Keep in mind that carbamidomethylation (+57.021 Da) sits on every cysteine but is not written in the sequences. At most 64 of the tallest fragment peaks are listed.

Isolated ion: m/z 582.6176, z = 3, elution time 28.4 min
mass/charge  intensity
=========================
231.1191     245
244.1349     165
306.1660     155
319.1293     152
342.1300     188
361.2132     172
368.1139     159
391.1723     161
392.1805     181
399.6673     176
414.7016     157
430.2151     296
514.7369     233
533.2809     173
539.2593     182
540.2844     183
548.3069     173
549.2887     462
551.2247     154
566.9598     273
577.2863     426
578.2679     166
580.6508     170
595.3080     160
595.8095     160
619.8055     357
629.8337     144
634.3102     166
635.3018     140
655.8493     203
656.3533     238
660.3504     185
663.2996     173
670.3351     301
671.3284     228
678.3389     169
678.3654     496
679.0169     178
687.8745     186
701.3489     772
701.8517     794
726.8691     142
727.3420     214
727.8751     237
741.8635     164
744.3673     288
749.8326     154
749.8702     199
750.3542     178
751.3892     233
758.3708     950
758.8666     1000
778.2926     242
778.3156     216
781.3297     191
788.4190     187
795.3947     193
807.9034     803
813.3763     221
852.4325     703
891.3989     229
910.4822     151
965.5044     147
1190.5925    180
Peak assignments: 361.21: y3, 965.50: y9, 595.31: y11²⁺, 701.35: y13²⁺, 758.37: y14²⁺, 807.90: y15²⁺, 231.12: b2, 781.33: b7, 391.17: b7²⁺, 595.81: y11²⁺ iso1, 701.85: y13²⁺ iso1, 758.87: y14²⁺ iso1
First choice: MVNPDHSVTTTTTVDK
Confidence: 0.90
PTMs: none | Formula: C72H120N20O28S | Intensity explained: 33% | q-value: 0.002 | Precursor neutral mass: 1744.831 Da

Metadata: Source species: Adineta vaga. The sample: material: whole animal soluble protein extract. Proteolytic enzyme: trypsin. Instrument of acquisition: timsTOF Pro.